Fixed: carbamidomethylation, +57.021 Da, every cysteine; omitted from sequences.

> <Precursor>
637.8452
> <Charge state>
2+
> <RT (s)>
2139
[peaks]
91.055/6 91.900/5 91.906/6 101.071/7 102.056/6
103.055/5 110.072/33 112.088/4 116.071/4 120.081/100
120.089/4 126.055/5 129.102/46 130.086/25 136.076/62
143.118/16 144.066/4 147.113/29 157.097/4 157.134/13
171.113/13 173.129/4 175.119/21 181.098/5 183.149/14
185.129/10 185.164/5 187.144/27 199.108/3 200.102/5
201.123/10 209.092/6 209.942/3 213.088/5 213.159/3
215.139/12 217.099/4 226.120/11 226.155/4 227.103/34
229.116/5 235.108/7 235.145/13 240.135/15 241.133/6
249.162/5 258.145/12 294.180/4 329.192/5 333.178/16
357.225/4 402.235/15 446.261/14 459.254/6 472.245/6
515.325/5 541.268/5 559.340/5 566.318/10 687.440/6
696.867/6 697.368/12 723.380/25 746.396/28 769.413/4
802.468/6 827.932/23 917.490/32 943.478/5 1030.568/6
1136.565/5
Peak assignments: 147.11 (y1 +K); 333.18 (y3 +GE); 446.26 (y4 +L); 559.34 (y5 +L); 687.44 (y6 +K); 802.47 (y7 +D); 917.49 (y8 +D); 459.25 (y8^2); 1030.57 (y9 +L); 566.32 (y10^2 +T); 144.07 (b1 +[Acetyl]-T); 129.10 (y1-H2O); 130.09 (y1-NH3); 258.15 (y2-H2O); 227.10 (b2-H2O); 116.07 (a1); 102.06 (immonium E)
Proposed peptide: [Acetyl]-TTLDDKLLGEK
Probability: 99%
PTMs: acetylation on the N-terminus | Backbone bonds with an ion: 9 of 10 | Protein: Phosducin-like protein (PDCL, Q13371) | Protein positions: 2-12 | Organism: Homo sapiens | Precursor neutral mass: 1273.676 Da | Order taken from the database: G9-E10

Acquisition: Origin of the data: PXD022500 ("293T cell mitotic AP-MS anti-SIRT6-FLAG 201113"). organism=Homo sapiens. Sample details: strain: HEK293T; material: cells; treatment: paclitaxel (mitotic arrest); time: mitosis; medium: DMEM with 10% fetal bovine serum; extract: anti-FLAG immunoprecipitation, in-gel digest. Enzymatic digestion was performed using trypsin. Mass spectrometer Q Exactive HF, fragmentation HCD.